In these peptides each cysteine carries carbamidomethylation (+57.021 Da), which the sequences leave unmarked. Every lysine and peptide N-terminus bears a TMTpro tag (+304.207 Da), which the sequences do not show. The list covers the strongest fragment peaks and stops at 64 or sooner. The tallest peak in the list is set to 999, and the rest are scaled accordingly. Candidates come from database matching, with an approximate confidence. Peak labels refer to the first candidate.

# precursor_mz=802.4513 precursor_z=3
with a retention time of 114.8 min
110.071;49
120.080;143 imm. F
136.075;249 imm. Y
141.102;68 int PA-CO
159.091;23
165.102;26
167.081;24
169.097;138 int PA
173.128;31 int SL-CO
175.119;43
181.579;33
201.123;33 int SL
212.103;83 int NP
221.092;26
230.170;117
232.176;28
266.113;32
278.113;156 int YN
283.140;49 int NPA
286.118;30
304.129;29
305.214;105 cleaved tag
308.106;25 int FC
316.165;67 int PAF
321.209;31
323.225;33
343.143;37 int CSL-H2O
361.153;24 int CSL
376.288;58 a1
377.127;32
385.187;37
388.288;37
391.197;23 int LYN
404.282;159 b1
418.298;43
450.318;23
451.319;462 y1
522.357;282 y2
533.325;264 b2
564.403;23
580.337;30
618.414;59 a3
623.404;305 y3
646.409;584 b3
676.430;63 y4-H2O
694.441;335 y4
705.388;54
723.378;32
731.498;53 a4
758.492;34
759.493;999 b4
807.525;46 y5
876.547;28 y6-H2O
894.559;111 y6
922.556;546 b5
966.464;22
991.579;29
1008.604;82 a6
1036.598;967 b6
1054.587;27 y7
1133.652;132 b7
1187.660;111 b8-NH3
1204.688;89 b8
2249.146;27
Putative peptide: VELLYNPAFCSLATAK
Certainty: firm
Alternatives: none
Modified residues: only the fixed ones; Theoretical neutral mass: 2404.3321 Da; Share of listed intensity explained: 88%; Backbone bonds with an ion: 15 of 15; Measured neutral mass: 2404.332 Da; Residues the ladder does not order: none

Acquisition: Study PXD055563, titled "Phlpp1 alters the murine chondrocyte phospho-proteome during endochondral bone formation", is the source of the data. Taxonomy: Mus musculus. Conditions of this sample: material: chondrocytes; extract: total protein (unenriched); fraction: 08. The proteins had been digested by trypsin. Which instrument? Orbitrap Fusion Lumos.